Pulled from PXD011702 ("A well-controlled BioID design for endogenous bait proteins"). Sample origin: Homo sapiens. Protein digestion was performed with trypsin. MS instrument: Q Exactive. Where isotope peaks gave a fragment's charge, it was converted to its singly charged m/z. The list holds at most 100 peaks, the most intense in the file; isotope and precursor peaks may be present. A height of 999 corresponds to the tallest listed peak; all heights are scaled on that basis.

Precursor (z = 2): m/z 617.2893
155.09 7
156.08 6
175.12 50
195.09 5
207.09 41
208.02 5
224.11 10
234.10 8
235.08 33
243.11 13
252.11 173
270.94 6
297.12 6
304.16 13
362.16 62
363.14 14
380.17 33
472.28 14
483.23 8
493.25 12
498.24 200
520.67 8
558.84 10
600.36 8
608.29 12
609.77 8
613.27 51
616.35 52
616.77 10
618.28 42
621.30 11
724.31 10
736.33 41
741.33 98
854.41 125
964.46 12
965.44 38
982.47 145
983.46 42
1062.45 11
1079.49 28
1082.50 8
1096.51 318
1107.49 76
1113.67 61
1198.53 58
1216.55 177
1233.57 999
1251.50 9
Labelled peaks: 175.12: y1, 304.16: y2, 498.24: y4, 613.27: y5, 741.33: y6, 854.41: y7, 982.47: y8, 1096.51: y9, 252.11: b2, 380.17: b3, 493.25: b4, 621.30: b5, 736.33: b6, 724.31: y6-NH3, 964.46: y8-H2O, 965.44: y8-NH3, 483.23: y8-NH3++, 1079.49: y9-NH3, 234.10: b2-H2O, 235.08: b2-NH3, 362.16: b3-H2O, 363.14: b3-NH3, 224.11: a2, 608.29: p-H2O++, 1233.57: p, 195.09: int(GH), 243.11: int(NQ)
Rank 1: HNQLQDGHER, near certain
Mods: none | Formula: C49H76N20O18 | Mass error: -0.5 ppm | Share of listed intensity explained: 79% | Bonds covered: 8 of 9 | Measured neutral mass: 1232.564 Da | Order not fixed by the main ion series: G7-H8